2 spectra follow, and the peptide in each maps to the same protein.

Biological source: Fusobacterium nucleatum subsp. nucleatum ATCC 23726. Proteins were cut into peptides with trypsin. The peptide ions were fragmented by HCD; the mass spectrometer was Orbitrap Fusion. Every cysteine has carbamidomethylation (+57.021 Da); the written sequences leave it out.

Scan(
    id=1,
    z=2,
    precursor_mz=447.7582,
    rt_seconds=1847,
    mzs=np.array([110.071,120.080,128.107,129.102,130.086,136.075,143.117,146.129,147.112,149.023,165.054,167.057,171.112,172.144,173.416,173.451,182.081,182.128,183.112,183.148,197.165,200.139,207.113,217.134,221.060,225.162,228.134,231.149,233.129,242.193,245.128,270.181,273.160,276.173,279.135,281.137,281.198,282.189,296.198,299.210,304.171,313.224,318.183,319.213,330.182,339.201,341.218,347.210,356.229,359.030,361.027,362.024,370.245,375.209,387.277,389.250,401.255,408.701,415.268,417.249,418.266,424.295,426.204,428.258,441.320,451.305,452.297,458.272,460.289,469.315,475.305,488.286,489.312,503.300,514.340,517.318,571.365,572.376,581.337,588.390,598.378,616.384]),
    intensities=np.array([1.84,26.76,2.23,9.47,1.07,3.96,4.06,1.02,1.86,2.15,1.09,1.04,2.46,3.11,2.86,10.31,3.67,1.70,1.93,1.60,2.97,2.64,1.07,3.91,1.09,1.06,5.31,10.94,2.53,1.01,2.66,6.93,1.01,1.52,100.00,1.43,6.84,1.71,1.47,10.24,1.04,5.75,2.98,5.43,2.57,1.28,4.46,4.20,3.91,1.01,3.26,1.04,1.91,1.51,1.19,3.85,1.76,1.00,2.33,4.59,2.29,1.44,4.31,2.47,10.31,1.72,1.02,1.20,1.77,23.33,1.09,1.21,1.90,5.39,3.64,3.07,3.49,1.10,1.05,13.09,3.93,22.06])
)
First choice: KAVGIFPY (almost certain, 99%)
Peak annotations: 120.080 is imm F; 136.075 is imm Y; 143.117 is internal-AV-CO; 171.112 is internal-AV; 172.144 is a2; 182.081 is y1; 182.128 is b2-H2O; 183.112 is b2-NH3; 200.139 is b2; 217.134 is internal-FP-CO; 228.134 is internal-AVG; 245.128 is internal-FP; 270.181 is internal-VGI; 279.135 is y2; 281.198 is b3-H2O; 299.210 is b3; 318.183 is internal-GIF; 339.201 is b4-NH3; 341.218 is internal-AVGI; 356.229 is b4; 417.249 is internal-VGIF; 426.204 is y3; 441.320 is a5; 451.305 is b5-H2O; 469.315 is b5; 588.390 is a6; 598.378 is b6-H2O; 616.384 is b6

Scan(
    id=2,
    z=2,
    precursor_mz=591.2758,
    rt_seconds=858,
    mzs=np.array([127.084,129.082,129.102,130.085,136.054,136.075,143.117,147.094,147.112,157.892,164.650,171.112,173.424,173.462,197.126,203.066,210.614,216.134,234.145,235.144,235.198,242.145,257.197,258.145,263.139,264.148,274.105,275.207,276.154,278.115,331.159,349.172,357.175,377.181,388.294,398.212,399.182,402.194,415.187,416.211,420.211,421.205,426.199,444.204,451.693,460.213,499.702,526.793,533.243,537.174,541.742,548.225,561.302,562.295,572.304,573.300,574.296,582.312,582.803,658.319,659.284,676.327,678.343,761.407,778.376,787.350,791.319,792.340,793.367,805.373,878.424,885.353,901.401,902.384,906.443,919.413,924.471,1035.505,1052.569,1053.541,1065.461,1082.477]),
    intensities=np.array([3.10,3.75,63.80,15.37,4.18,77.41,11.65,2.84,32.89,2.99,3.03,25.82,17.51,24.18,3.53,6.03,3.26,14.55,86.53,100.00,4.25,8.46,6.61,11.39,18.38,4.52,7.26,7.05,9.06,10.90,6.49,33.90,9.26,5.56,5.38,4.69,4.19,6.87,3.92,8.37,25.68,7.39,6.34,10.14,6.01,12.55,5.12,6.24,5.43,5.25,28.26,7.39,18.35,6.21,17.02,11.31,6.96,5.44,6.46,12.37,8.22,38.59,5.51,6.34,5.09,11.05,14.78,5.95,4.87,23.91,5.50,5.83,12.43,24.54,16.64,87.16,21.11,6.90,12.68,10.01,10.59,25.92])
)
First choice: VYNEN(deam)REEK (almost certain, 99%)
Peak annotations: 129.102 is y1-H2O; 130.085 is y1-NH3; 136.075 is imm Y; 147.112 is y1; 235.144 is a2; 258.145 is y2-H2O; 263.139 is b2; 276.154 is y2; 278.115 is internal-YN; 377.181 is b3; 451.693 is y7-NH3 2+; 460.213 is y7 2+; 541.742 is y8 2+; 561.302 is y4; 658.319 is y5-H2O; 676.327 is y5; 787.350 is y6-H2O; 805.373 is y6; 901.401 is y7-H2O; 902.384 is y7-NH3; 919.413 is y7; 1065.461 is y8-NH3; 1082.477 is y8

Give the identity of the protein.
2-hydroxyglutaryl-CoA dehydratase D-component (hgdB, D5RC19).

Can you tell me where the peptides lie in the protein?
KAVGIFPY (31-38), VYNENREEK (169-177).

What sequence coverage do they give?
The peptides cover 17 of the 382 residues, i.e. 4%.